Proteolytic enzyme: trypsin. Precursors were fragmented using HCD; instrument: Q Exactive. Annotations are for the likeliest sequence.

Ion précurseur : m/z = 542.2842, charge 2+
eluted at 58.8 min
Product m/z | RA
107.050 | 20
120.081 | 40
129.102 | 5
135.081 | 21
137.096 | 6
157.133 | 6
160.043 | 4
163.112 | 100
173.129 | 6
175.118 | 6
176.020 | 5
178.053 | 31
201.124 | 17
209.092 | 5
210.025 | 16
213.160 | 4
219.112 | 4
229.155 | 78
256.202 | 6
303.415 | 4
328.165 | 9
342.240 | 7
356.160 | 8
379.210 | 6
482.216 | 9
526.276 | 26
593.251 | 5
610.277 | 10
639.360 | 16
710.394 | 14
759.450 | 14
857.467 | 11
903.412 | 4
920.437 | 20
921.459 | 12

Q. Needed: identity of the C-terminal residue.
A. That is arginine (R).

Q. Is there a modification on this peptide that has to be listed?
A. No.

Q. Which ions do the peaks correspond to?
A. y1 +R at 175.118 | y3 +GF at 379.210 | y4 +F at 526.276 | y5 +I at 639.360 | y6 +A at 710.394 | y7 +F at 857.467 | b2-H2O at 209.092 | b3-H2O at 356.160 | immonium F at 120.081

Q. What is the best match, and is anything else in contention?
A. {"EPFAIFGFR": "99%"}

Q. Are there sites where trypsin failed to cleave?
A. None were missed.